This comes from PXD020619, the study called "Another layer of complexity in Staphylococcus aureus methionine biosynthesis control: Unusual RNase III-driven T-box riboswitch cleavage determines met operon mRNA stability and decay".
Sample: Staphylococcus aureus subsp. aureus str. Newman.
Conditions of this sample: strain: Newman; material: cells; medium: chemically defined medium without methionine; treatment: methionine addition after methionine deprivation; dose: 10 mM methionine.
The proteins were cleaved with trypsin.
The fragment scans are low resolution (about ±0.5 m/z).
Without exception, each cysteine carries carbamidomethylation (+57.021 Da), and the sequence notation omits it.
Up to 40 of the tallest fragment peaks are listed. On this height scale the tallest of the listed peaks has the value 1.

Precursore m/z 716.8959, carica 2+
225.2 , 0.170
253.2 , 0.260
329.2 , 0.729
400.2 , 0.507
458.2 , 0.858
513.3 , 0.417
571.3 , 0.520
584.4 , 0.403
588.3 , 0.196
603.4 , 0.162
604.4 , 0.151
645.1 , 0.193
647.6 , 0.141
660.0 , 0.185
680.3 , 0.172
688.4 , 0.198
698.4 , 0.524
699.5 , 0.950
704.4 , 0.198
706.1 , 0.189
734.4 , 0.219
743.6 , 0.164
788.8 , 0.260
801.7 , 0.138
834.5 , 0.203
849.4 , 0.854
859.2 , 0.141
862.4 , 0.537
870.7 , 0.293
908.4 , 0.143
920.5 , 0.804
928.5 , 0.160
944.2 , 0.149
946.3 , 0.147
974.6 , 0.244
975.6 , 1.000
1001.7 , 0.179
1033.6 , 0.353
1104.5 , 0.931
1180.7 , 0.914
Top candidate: [+26.0157]-LIFIADYIEPGR [very likely]
PTMs: an acetaldehyde adduct on the N-terminus
Theoretical neutral mass: 1431.7762 Da
Precursor error: +0.7 ppm
Bond coverage: 9 of 11
From protein: bis(5'-nucleosyl)-tetraphosphatase (symmetrical) (NWMN_1495, A0A0H3KGS5)
Protein positions: 122-133
Observed mass: 1431.777 Da
Order taken from the database: P10-R12
Identified fragments: {"225.2": "a2", "253.2": "b2", "329.2": "y3", "400.2": "b3", "458.2": "y4", "513.3": "b4", "571.3": "y5", "584.4": "b5", "647.6": "y11++", "699.5": "b6", "734.4": "y6", "834.5": "a7", "849.4": "y7", "862.4": "b7", "920.5": "y8", "975.6": "b8", "1033.6": "y9", "1104.5": "b9", "1180.7": "y10"}